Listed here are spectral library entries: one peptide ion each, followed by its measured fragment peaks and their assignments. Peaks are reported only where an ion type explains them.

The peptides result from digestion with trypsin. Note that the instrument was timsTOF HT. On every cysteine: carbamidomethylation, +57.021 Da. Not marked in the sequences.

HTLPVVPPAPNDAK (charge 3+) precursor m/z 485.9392
239.11	14	b2
327.13	20	internal PND
334.19	6	b3-H2O
352.20	25	b3
398.17	10	internal APND
447.22	8	y4
449.25	4	b4
495.22	4	internal PAPND
520.33	5	a5
526.26	11	y5-H2O
527.25	5	y5-NH3
530.31	18	b5-H2O
544.27	71	y5
548.32	25	b5
592.28	21	internal PPAPND
597.30	7	y6-H2O
615.31	21	y6
619.39	6	a6
629.37	10	b6-H2O
647.39	17	b6
712.36	94	y7
809.41	100	y8
908.49	3	y9
Confidence: 99%

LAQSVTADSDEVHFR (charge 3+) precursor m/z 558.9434
322.19	6	y2
459.24	20	y3
499.29	7	b5
538.24	13	y9 2+
538.74	15	y9 2+ iso1
579.76	7	y10-H2O 2+
736.85	28	y13-H2O 2+
745.84	14	y13 2+
802.39	20	y6
889.42	20	y7
1004.45	56	y8
1075.48	18	y9
1176.53	100	y10
1275.61	36	y11
1362.63	66	y12
1472.69	34	y13-H2O
1473.67	29	y13-NH3
1543.71	13	y14-H2O
1561.72	9	y14
Confidence: 99%

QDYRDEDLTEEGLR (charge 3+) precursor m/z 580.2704
345.22	20	y3
352.68	8	y6 2+
456.26	11	y4-H2O
474.27	64	y4
516.21	7	internal RDED
518.22	8	b8 2+
546.23	8	b4-NH3
560.22	10	b9-NH3 2+
585.30	14	y5-H2O
603.31	97	y5
661.25	9	b5-NH3
686.36	7	y6-H2O
704.35	100	y6
739.36	7	y12-H2O 2+
790.30	21	b6-NH3
817.43	15	y7
904.34	48	b7-H2O
905.33	96	b7-NH3
922.35	21	b7
1018.41	17	b8-NH3
1035.44	16	b8
1118.48	22	b9-H2O
1495.71	48	y12
1592.73	10	y13-H2O
1610.74	43	y13
1738.79	25	prec
Confidence: 99%

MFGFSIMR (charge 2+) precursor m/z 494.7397
251.12	10	a2
419.24	9	y3
506.28	14	y4
653.34	12	y5
692.35	6	y6-H2O
693.34	5	y6-NH3
710.37	100	y6
857.43	96	y7
Confidence: 99%